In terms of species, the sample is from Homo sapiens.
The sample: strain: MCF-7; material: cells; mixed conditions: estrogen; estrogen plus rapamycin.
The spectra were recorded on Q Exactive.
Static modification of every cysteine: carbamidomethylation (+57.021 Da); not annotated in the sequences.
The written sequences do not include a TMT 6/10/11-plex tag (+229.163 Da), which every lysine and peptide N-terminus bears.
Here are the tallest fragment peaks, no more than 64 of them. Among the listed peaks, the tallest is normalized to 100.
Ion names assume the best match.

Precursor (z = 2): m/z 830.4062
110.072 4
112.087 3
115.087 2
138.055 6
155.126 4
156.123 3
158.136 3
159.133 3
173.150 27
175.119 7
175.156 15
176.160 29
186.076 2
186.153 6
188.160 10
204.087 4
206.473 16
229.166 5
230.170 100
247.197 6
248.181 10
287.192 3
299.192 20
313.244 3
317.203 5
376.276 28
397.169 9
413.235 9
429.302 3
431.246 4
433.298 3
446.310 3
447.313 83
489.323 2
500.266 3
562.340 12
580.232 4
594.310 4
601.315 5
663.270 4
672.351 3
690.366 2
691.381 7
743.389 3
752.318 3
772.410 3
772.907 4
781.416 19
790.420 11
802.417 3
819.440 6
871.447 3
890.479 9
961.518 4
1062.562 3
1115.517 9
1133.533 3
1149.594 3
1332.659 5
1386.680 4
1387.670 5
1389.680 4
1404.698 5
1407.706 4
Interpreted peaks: 230.170 is cleaved tag; 376.276 is y1; 397.169 is b1; 413.235 is b2-H3PO4; 429.302 is y2-H2O; 447.313 is y2; 500.266 is b3-H3PO4; 562.340 is y3; 580.232 is b3-H2O; 601.315 is b4-H3PO4; 672.351 is b5-H3PO4; 691.381 is y4; 743.389 is b6-H3PO4; 752.318 is b5-H2O; 781.416 is precursor-H3PO4++; 802.417 is y5-NH3; 819.440 is y5; 871.447 is b7-H3PO4; 890.479 is y6; 961.518 is y7; 1062.562 is y8; 1115.517 is b9-H3PO4; 1149.594 is y9
Possible peptides:
- S(+79.97)NSTAAQEDAK | 0.90
- SNS(+79.97)TAAQEDAK | 0.05
Monoisotopic mass: 1658.7918 Da
Taxon: Homo sapiens
Order not shown by the fragments: none